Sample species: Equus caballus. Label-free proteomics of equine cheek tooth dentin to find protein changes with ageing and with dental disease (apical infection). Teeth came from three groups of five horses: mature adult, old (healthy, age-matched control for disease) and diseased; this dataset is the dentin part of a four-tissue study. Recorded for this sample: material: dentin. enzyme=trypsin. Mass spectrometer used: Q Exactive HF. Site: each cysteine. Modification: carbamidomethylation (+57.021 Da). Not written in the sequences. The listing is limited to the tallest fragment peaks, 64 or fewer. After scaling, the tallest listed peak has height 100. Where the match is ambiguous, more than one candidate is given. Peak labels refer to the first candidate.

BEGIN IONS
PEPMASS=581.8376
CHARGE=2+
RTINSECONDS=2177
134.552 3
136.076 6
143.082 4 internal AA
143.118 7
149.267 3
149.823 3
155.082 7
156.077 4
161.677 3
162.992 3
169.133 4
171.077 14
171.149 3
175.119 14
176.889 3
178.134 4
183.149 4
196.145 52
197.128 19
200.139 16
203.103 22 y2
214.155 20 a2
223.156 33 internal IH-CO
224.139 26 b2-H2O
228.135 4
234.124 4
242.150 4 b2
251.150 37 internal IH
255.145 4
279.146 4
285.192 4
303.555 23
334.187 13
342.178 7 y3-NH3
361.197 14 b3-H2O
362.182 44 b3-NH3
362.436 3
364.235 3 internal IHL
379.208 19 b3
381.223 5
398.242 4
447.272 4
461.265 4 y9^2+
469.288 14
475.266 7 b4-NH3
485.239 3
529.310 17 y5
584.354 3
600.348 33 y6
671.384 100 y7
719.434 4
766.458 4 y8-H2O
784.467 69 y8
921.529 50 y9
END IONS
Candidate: QIHLAAGIRPS
Estimated probability: 99%
Alternatives: nothing close
Elemental formula: C51H87N17O14 | Theoretical neutral mass: 1161.6618 Da | Precursor error: -1.0 ppm | Bond coverage: 6 of 10 | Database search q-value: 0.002 | Protein match: Matrix metallopeptidase 20 (MMP20, F7BFH0) | Precursor neutral mass: 1161.661 Da